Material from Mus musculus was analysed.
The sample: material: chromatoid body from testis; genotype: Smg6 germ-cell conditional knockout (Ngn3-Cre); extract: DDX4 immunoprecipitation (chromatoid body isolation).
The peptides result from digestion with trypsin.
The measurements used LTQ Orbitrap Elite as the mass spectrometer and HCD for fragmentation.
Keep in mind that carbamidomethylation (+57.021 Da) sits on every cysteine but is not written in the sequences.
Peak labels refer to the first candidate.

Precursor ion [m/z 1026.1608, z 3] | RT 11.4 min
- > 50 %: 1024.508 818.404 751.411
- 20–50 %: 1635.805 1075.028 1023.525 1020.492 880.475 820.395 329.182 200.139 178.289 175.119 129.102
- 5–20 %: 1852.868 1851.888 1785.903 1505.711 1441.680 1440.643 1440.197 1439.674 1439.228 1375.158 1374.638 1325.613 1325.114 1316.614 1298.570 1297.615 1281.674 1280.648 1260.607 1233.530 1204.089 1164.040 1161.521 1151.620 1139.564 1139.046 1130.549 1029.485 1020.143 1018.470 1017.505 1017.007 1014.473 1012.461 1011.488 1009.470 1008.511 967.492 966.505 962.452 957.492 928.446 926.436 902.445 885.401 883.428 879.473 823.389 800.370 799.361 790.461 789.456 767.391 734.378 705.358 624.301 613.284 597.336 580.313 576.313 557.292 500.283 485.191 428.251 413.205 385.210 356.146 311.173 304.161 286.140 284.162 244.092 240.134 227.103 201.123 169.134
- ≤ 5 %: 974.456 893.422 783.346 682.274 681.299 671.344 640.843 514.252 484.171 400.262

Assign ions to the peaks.
- y1 +R, 175.12
- y2 +E, 304.16
- y4 +PV, 500.28
- y5 +P, 597.34
- y7 +PG, 751.41
- y8 +Q, 879.47
- y9 +S, 966.51
- y10 +G, 1023.53
- y11 +K, 1151.62
- y11 2+, 576.31
- y12 +E, 1280.65
- y12 2+, 640.84
- y13 2+ +E, 705.36
- y15 +PE, 1635.81
- y15 2+, 818.40
- y17 +SE, 1851.89
- y17 2+, 926.44
- y19 2+ +PV, 1024.51
- y20 2+ +T, 1075.03
- y21 2+ +Q, 1139.05
- y23 2+ +NE, 1260.61
- y24 2+ +E, 1325.11
- y25 2+ +V, 1374.64
- b2 +AK, 200.14
- b3 +E, 329.18
- b4 +V, 428.25
- b5 +E, 557.29
- b6 +N, 671.34
- b7 +E, 800.37
- b8 +Q, 928.45
- b9 +T, 1029.49
- b13, 1441.68
- y5-NH3, 580.31
- y7-NH3, 734.38
- y21-NH3 2+, 1130.55
- y24-NH3 2+, 1316.61
- b3-H2O, 311.17
- b7-NH3, 783.35
- b9-H2O, 1011.49
- b9-NH3, 1012.46
- b18-H2O 2+, 1018.47
- precursor-H2O 3+, 1020.14
- precursor-NH3 3+, 1020.49
- EP internal, 227.10
- EN internal, 244.09
- PVS internal, 284.16
- EPE internal, 356.15
- TPVS internal, 385.21
- PVSE internal, 413.21
- EPEE internal, 485.19
- PEEEK internal, 613.28
- y24 2+ iso1, 1325.61

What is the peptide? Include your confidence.
AKEVENEQTPVSEPEEEKGSQPGPPVER, probability 0.99

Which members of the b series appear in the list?
b2, b3, b4, b5, b6, b7, b8, b9 and b13.

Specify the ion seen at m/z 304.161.
Peak m/z 304.161 -> y2: the last 2 residues (ER), charge 1+.

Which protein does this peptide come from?
Band 4.1-like protein 2 (Epb41l2, O70318), residues 27 to 54.

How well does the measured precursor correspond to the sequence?
The error is -0.9 ppm, given a calculated m/z of 1026.1617.